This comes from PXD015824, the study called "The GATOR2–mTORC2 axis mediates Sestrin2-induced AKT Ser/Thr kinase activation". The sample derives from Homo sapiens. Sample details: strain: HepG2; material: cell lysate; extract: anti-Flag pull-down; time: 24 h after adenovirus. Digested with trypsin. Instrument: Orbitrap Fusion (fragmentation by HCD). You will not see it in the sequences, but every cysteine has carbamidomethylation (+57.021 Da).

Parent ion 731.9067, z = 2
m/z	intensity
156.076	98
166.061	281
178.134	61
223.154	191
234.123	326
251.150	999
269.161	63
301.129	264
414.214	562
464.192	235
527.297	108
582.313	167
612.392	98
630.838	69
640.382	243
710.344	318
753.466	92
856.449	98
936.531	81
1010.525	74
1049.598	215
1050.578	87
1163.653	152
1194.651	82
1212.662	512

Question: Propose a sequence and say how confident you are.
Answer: LHYLLLHTDGPLA (prob. 0.99)

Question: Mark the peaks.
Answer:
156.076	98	?
166.061	281	?
178.134	61	?
223.154	191	a(2)
234.123	326	?
251.150	999	b(2)
269.161	63	?
301.129	264	internal-HY
414.214	562	b(3)
464.192	235	?
527.297	108	b(4)
582.313	167	b(10)++
612.392	98	?
630.838	69	b(11)++
640.382	243	b(5)
710.344	318	y(7)
753.466	92	b(6)
856.449	98	?
936.531	81	?
1010.525	74	?
1049.598	215	y(10)
1050.578	87	?
1163.653	152	?
1194.651	82	y(11)-H2O
1212.662	512	y(11)